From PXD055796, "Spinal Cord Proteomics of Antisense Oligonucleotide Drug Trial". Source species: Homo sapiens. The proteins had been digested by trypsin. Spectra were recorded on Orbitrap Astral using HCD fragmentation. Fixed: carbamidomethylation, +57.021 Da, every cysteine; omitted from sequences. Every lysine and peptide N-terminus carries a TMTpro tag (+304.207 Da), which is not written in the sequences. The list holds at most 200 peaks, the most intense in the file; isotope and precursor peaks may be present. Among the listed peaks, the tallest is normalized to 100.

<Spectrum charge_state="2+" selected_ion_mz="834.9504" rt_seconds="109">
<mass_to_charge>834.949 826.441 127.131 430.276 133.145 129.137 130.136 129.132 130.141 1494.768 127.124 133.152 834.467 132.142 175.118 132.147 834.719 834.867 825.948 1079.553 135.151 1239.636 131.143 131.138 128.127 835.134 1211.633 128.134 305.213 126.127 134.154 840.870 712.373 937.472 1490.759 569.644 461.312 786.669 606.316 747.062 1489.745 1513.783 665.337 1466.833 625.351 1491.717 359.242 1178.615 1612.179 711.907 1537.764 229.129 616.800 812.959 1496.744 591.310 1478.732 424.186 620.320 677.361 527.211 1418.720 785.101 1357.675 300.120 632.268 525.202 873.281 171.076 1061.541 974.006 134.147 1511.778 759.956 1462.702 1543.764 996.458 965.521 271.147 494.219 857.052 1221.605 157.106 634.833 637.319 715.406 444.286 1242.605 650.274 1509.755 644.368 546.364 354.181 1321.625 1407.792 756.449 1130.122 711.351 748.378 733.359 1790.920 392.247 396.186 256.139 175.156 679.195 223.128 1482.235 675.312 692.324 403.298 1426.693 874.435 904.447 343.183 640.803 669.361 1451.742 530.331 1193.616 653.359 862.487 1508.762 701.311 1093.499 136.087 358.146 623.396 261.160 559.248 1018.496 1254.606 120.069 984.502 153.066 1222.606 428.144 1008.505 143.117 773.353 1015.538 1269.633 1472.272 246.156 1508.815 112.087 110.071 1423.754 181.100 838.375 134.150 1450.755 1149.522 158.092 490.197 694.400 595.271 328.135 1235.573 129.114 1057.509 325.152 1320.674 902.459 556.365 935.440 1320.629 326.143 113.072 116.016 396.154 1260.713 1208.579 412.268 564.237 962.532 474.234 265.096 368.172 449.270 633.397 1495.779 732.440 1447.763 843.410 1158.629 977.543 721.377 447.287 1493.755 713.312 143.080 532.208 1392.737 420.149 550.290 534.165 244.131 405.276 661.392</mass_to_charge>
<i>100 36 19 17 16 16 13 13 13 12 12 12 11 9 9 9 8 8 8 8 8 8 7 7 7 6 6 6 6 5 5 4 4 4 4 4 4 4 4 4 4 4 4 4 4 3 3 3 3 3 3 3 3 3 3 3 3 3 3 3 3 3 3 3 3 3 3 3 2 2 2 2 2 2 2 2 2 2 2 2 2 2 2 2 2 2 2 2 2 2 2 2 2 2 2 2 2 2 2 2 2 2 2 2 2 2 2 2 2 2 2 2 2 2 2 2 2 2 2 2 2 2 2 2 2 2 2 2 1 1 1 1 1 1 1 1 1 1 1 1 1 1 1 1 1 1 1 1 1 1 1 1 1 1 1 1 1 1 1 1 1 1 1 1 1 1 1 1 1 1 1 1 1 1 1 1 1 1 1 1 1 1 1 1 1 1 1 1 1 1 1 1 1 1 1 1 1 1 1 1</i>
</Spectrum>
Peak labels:
mz,ion
175.118,y1
246.156,y2
359.242,y3
430.276,y4
937.472,y8
1008.505,y9
1079.553,y10
1208.579,y11
461.312,b1
661.392,b3
732.440,b4
1239.636,b8
620.320,b8^2
1423.754,b10
712.373,b10^2
1494.768,b11
158.092,y1-17
229.129,y2-17
412.268,y4-18
669.361,y6-18
1061.541,y10-18
644.368,b3-17
715.406,b4-17
1221.605,b8-18
633.397,a3
1211.633,a8
825.948,parent-18^2
826.441,parent-17^2
834.949,parent^2
112.087,R-17 immonium
129.114,R immonium
305.213,cleaved tag
126.127,tag reporter
127.124,tag reporter
127.131,tag reporter
128.127,tag reporter
128.134,tag reporter
129.132,tag reporter
129.137,tag reporter
130.136,tag reporter
130.141,tag reporter
131.138,tag reporter
131.143,tag reporter
132.142,tag reporter
132.147,tag reporter
133.145,tag reporter
133.152,tag reporter
134.147,tag reporter
134.150,tag reporter
134.154,tag reporter
135.151,tag reporter
1222.606,b8-18 isotope
1495.779,b11 isotope
Proposed peptides:
* REAASYQEALAR (high, 99%)
Mods: only the fixed ones
Formula: C65[13C]7H118N20[15N]2O23
Precursor mass error: -3.2 ppm
Matched intensity: 59%
Bond coverage: 8 of 11
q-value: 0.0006
Protein: Glial fibrillary acidic protein (GFAP, P14136)
Protein's organism: Homo sapiens
Precursor neutral mass: 1667.886 Da